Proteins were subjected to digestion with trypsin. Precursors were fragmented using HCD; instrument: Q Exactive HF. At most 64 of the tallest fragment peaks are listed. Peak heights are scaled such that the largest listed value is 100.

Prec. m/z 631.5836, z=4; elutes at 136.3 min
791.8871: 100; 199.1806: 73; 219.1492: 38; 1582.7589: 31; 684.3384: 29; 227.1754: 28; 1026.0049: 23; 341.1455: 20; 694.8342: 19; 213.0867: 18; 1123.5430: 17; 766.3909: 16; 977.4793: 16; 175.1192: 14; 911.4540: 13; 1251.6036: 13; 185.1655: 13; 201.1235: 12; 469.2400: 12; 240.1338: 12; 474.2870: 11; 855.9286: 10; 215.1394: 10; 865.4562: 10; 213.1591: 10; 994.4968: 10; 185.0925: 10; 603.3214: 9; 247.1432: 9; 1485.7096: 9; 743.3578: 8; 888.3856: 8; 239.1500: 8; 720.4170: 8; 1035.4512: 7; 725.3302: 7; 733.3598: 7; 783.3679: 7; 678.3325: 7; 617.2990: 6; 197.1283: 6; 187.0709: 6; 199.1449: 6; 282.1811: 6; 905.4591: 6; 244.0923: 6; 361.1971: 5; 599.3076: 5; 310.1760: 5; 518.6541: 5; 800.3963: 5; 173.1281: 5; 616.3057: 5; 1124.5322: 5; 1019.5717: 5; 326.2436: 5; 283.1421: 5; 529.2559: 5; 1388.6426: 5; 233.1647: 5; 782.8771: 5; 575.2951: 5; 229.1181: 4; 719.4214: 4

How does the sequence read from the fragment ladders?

The neutral mass is 2522.305 Da for the 4+ precursor at m/z 631.5836.

The y series goes from the C-terminus, and its starting value is water plus a proton (19.018):
y1 175.1192: +156.1014 = R
y2 361.1971: +186.0779 = W
y3 474.2870: +113.0899 = L/I
y4 603.3214: +129.0344 = E
y5 766.3909: +163.0695 = Y
y6 865.4562: +99.0653 = V
y7 994.4968: +129.0406 = E
y8 1123.5430: +129.0462 = E
y9 1251.6036: +128.0606 = Q
y10 1388.6426: +137.0390 = H
y11 1485.7096: +97.0670 = P
y12 1582.7589: +97.0493 = P
Beyond the last y ion, up to the whole peptide (MH+): 940.55 = a gap of unknown composition

b-ion ladder, read starting at the N-terminus, from a single proton (1.007):
b2 227.1754: +226.1681 = perhaps L/I + L/I
b3 326.2436: +99.0682 = V

The complement of y 1582.7589 lies 615.32 from b 326.2436: a gap of unknown composition

So far the sequence reads <gap 226.1681>V<gap 615.32>PPHQEEVYELWR, with masses in place of the unread parts. I and L are not distinguished.

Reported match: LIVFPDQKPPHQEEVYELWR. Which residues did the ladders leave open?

LI weighs 226.168, for the gap of 226.1681.
FPDQK weighs 615.302, for the gap of 615.32.
Total: 2522.296 Da calculated, 2522.305 Da from the precursor.

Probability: 0.99
Peaks accounted for: y1 175.1192 | PD-CO internal 185.0925 | IV-CO internal 185.1655 | a2 199.1806 | EV-CO internal 201.1235 | PD internal 213.0867 | IV internal 213.1591 | VF-CO internal 219.1492 | b2 227.1754 | EV internal 229.1181 | DQ internal 244.0923 | VF internal 247.1432 | b3 326.2436 | PDQ internal 341.1455 | y2 361.1971 | PDQK internal 469.2400 | y3 474.2870 | y4 603.3214 | y9-H2O++ 617.2990 | y16+++ 684.3384 | y10++ 694.8342 | y17+++ 733.3598 | y11++ 743.3578 | y5 766.3909 | y12-H2O++ 782.8771 | y12-NH3++ 783.3679 | y12++ 791.8871 | y13++ 855.9286 | y6 865.4562 | y14-NH3++ 911.4540 | y15++ 977.4793 | y7 994.4968 | y16++ 1026.0049 | y8 1123.5430 | y9 1251.6036 | y10 1388.6426 | y11 1485.7096 | y12 1582.7589